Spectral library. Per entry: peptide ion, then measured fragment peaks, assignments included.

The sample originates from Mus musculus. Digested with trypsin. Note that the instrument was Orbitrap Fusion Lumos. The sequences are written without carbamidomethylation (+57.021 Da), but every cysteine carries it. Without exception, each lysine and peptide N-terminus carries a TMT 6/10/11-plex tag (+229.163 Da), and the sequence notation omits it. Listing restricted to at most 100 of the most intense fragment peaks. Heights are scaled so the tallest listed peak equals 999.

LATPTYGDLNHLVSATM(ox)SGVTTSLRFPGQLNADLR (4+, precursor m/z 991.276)
136.0760 142 imm Y
156.1135 32
158.0927 42 y1-17
175.1193 216 y1
190.0615 24
199.1081 30 int. TP
201.1237 40 int. VT
207.0880 43
218.0564 25
223.1557 65 int. HL-28
224.1146 58 int. NH-28
228.1347 22 int. LN
230.1706 198 cleaved tag
235.0830 54
240.1347 24
242.1138 24
248.1812 33
251.1507 64 int. HL
252.1096 64 int. NH
253.1663 22
271.1770 76 y2-17
283.1407 27 int. PGQ
288.2036 999 y2
315.2600 75 a1
320.1725 20
332.2089 39
336.1198 65 int. YGD
343.2550 150 b1
348.1674 34
365.1939 56 int. LNH
386.2045 20 y3-17
386.2973 28 a2
414.2921 228 b2
429.7504 32
471.3136 55
487.3452 46 a3
497.3298 35 b3-18
515.3401 395 b3
534.2205 67 int. PTYGD
588.3108 25 y5
669.4151 22
684.3644 65 y6-17
684.8699 77
685.4464 24 a5
692.8762 47
693.3770 50
695.4302 76 b5-18
696.3325 30
698.3629 29 b11-17^2
698.8626 32 b11-17^2 isotope
706.8734 129 b11^2
713.4409 206 b5
740.9068 25
741.4067 27
743.9107 25 y13^2
761.3478 22
763.4159 48 b12^2
794.4341 21 y14^2
794.9365 28 y14^2 isotope
813.4487 20
847.9611 20
848.5095 34 a6
876.5037 68 b6
923.0026 27 y17^2
923.5034 45 y17^2 isotope
933.5251 40 b7
966.5093 28
971.0056 25
983.5278 122 y9
986.5256 23
995.0307 83
995.5317 116
1008.5392 28
1048.5522 362 b8
1058.5623 27
1059.0631 40
1094.0800 23
1094.5812 45
1129.0929 22
1130.5961 74 y10
1137.5962 66 b20^2
1138.0979 176 b20^2 isotope
1161.6361 85 b9
1165.6202 25
1178.6368 27
1187.1302 68
1187.6318 208
1231.6566 21
1243.6720 48
1244.1747 97
1247.6842 35 a10
1269.6683 23 y11-17
1275.6797 283 b10
1312.7029 25
1469.7891 23 y13-17
1470.7904 23 y13-17 isotope
1571.8375 23
1671.8840 24 y15-17
1672.8857 29 y15-17 isotope
1987.9932 40
Conf.: 99%

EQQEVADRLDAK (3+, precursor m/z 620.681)
136.0759 333
156.1137 51
158.0926 176
159.0921 64
175.1193 835
180.1022 345
186.1532 64
188.1600 110
197.1286 63
200.1397 68
201.1238 74
212.1033 294
213.0874 90
217.0820 66
218.7224 48
230.1705 999 cleaved tag
248.1809 76
255.1093 54
261.1277 53
275.1755 48
288.2036 64
317.2032 97
325.1886 56
326.1470 62
327.1308 69
331.1345 53
331.2180 130 a1
345.1978 132
345.2253 110
359.2131 258 b1
376.2760 310 y1
385.2199 60 int. DRL
400.2759 50
402.3348 51
407.7533 95 y5-17^2
416.2669 453 y5^2
447.3134 638 y2
460.2521 74
474.3046 101
487.2719 217 b2
501.2902 52
504.2993 92
530.7468 52
551.3028 119
557.7971 65
558.8331 236 y8^2
559.2938 189
562.3404 366 y3
565.8255 85
566.3275 125
587.3356 111 a3
593.3062 109 b8^2
611.8363 53
615.0068 53 prec-17^3
615.3311 260 b3
623.3166 96
638.3361 110
675.4240 147 y4
682.3353 186
707.3635 342 b10^2
716.3791 137 a4
719.3209 71
743.3774 83
744.3741 434 b4
751.4133 151 y11^2
751.8852 94
760.3717 54
762.3663 60
767.3790 226
790.3608 161
815.9343 149
842.9434 76
843.4417 335 b5
850.4157 132
851.4532 254
851.9526 496
868.4252 355
896.4297 127
914.4797 126 b6
924.4847 96
925.4268 63
949.4835 86
953.4233 134
959.5283 56
967.4915 175
1011.5125 99
1029.5051 261 b7
1060.4803 159
1061.4821 182
1082.5474 217
1083.5468 352
1086.4900 81
1086.5642 118
1159.5504 118
1160.5526 168
1168.5693 63
1245.6986 57 y9
1259.6028 61
1543.7772 89
1551.7812 72
Conf.: 99%

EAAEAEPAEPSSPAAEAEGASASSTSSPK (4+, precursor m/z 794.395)
134.2621 47
136.0870 175
141.1024 131 int. PA-28
164.0821 111
165.0415 51
169.0972 248 int. PA
187.0714 65 int. EG
201.0870 89 int. AE
230.1703 417 cleaved tag
234.2664 49
240.1344 83 int. PAA
248.1803 52
254.1143 85 int. AAE-18
258.1093 72 int. AEG
270.1457 62
272.1244 79 int. AAE
292.1406 172
298.1400 201 int. AEP
309.3625 51
331.2187 77 a1
341.1817 52
359.2133 213 b1
369.1773 100 int. AEPA
376.2759 232 y1
402.2560 54 a2
415.7089 64
421.1835 70
430.2500 156 b2
440.2144 64 int. PSSPA
458.7025 51
473.3287 526 y2
501.2879 120 b3
504.1386 57
505.3179 107
510.2923 64
543.3345 106 y3-17
560.3607 161 y3
569.2587 97 int. PAEPSS
602.3341 75 a4
606.3658 183
607.2467 67
630.3298 434 b4
638.8317 73
639.3346 122
647.3923 190 y4
701.3674 383 b5
744.3880 64
748.4411 139 y5
767.3887 81
773.0630 768
802.4147 91 a6
830.4098 999 b6
835.4698 140 y6
868.4637 156
922.5043 98 y7
966.0345 53
970.4925 49
981.5409 65
1080.0225 65 y21-18^2
1080.5223 132 y21-18^2 isotope
1127.5358 145 b9
1167.6089 99
1168.8650 53
1296.6522 143
Conf.: 99%